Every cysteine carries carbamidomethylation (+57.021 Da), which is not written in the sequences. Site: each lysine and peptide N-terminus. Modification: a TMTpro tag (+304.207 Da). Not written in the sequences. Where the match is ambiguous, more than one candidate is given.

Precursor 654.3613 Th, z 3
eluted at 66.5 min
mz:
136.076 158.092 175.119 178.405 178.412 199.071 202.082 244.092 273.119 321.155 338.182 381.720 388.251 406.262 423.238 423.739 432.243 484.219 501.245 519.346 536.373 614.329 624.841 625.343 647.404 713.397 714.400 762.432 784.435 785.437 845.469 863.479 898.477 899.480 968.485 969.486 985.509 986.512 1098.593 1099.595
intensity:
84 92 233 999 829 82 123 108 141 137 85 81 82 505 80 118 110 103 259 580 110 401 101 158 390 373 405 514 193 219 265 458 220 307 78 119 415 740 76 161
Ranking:
* TLQDTLSNAVIYYR [confident, 99%]
Mods: only the fixed ones
Molecular formula: C82[13C]7H142N20[15N]2O27
Bond coverage: 13 of 13
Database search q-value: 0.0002
Source protein: Kelch repeat and BTB domain-containing protein 4 (KBTBD4, Q9NVX7)
Residues: 355-368
Fragment matches:
Y immonium	136.076
y1-NH3+	158.092
y1+	175.119
int. SN	202.082
int. QD	244.092
int. SNA	273.119
y2-NH3+	321.155
y2+	338.182
b1+	406.262
y3-NH3+	484.219
y3+	501.245
b2+	519.346
y4+	614.329
b3+	647.404
y5+	713.397
b4+	762.432
y6+	784.435
b5-H2O+	845.469
b5+	863.479
y7+	898.477
y8-NH3+	968.485
y8+	985.509
y9+	1098.593

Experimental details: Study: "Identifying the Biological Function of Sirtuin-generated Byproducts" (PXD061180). Taxon: Homo sapiens. Sample conditions: strain: HCT116; material: cell lysate; extract: soluble fraction after 48-58 °C heat gradient; multiplexed treatments: water control, O-acetyl-ADP-ribose, ADP-ribose, nicotinamide, NAD, AMP (1 mM each). Enzymatic digestion was performed using trypsin. Acquired on Orbitrap Fusion Lumos with HCD.